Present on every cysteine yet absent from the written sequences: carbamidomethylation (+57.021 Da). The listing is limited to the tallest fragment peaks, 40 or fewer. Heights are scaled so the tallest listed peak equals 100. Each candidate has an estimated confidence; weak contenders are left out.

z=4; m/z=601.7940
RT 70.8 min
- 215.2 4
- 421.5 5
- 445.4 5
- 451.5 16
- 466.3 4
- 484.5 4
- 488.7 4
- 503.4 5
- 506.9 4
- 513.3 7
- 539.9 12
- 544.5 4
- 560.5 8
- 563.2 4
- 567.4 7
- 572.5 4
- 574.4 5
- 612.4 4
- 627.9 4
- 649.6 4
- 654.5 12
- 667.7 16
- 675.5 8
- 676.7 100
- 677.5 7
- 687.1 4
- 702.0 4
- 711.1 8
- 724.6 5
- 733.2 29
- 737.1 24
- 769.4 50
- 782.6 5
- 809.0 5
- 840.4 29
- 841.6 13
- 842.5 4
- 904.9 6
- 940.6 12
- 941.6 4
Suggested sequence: VPTADLEDVLPLAEDITNILSK + a calcium ion in place of two protons (+37.947 Da) (site open) [0.40] or none of these [0.60]
Neutral mass: 2403.147 Da
Labelled peaks:
- y12^2, 676.7
- y15^2, 840.4
- y13^2, 733.2
- b9, 940.6
- y6, 675.5
- y5, 574.4
- b15^2, 809.0
- y14^2, 782.6
- b5, 484.5
- y11^2, 627.9
- b5-H2O, 466.3

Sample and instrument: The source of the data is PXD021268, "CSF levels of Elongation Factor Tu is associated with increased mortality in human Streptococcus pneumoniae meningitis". Sample organism: Homo sapiens. Protein digestion was performed with trypsin. The mass spectrometer used was LTQ Orbitrap, with CID as the fragmentation method. The fragment scans are low resolution (about ±0.5 m/z).